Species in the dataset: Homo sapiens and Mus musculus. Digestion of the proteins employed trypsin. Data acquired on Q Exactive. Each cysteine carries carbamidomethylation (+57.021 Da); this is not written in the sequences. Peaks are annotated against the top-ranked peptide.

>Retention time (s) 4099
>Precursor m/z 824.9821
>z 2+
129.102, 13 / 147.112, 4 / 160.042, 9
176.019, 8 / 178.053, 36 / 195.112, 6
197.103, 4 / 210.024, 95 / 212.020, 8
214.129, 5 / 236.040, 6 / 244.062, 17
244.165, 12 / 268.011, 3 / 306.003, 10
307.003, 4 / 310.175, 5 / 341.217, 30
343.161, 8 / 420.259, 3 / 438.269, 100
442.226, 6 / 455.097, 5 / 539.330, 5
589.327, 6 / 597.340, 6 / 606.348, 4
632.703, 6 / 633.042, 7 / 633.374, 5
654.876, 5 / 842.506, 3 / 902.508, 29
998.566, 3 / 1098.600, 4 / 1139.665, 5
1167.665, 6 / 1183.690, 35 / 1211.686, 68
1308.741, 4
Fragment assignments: 129.10 is y1-18, 147.11 is y1, 195.11 is int PP, 197.10 is b2-17, 214.13 is b2, 244.17 is y2, 341.22 is y3, 420.26 is y4-18, 438.27 is y4, 597.34 is b11-18^2, 606.35 is b11^2, 654.88 is b12^2, 1098.60 is b10, 1183.69 is a11, 1211.69 is b11, 1308.74 is b12
Likeliest peptide: GRPKAPQVYTIPPPK
Estimated confidence: confident
Mods: none | Formula: C77H125N21O19 | Calculated mass: 1647.9461 Da | Matched intensity: 51% | Backbone bonds with an ion: 6 of 14 | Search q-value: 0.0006 | Neutral mass: 1647.950 Da